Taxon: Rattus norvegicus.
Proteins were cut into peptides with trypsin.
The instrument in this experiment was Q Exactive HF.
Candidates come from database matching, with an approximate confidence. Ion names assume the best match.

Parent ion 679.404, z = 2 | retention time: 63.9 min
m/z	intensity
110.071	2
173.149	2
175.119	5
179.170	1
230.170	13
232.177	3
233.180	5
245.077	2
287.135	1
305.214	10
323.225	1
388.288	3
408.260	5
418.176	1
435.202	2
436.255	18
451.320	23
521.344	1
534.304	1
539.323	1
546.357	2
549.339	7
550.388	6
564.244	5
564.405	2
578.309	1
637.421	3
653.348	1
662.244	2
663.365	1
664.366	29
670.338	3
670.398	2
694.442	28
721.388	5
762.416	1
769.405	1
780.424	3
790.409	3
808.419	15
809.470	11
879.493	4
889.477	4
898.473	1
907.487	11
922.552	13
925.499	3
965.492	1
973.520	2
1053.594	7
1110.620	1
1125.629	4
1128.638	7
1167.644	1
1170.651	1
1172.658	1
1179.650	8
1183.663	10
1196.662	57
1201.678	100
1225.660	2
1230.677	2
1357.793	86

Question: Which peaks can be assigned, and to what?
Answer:
- 451.320: y1
- 550.388: y2
- 637.421: y3
- 694.442: y4
- 809.470: y5
- 922.552: y6
- 436.255: b1
- 549.339: b2
- 664.366: b3
- 721.388: b4
- 808.419: b5
- 907.487: b6
- 790.409: b5-H2O
- 889.477: b6-H2O
- 408.260: a1
- 521.344: a2
- 780.424: a5
- 879.493: a6
- 670.398: prec-H2O++
- 1357.793: prec
- 305.214: intact tag

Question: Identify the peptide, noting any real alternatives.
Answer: [TMTpro]-MLDGSVK[TMTpro]
Probability correct: 0.99
Other possibilities: -

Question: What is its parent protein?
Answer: Talin 2 (Tln2, D3ZA84), residues 96 to 102.

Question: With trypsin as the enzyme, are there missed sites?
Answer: Count: 0.